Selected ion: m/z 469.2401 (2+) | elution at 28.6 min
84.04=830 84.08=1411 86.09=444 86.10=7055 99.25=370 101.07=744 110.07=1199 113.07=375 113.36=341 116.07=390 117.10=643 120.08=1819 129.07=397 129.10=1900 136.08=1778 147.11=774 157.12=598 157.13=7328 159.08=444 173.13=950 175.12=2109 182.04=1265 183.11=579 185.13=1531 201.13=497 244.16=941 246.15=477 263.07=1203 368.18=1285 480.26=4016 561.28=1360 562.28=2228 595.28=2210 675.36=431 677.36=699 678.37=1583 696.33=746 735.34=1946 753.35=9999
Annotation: 175.12 y1 +R, 480.26 y4 +GTF, 595.28 y5 +D, 696.33 y6 +T, 753.35 y7 +G, 185.13 b2 +AL, 735.34 y7-H2O, 368.18 y7-H2O²⁺, 157.13 a2, 159.08 GT internal, 86.10 Imm-L/I, 120.08 Imm-F
Proposed peptide: ALGTDGTFR (confidence 0.99)
Formula: C40H64N12O14
Mass error: -0.9 ppm
Matched intensity: 62%
Backbone bonds with an ion: 5 of 8
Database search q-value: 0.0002
Species: Toxoplasma gondii

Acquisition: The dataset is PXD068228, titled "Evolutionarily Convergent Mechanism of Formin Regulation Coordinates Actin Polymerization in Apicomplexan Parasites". Derived from Toxoplasma gondii ME49. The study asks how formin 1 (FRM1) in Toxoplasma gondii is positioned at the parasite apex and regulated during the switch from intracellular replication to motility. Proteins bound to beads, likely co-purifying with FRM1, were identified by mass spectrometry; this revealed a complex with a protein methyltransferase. Recorded for this sample: strain: ME49; extract: in-gel tryptic digest. Proteolysis was carried out with trypsin. Measurements were performed with Orbitrap Eclipse as the instrument.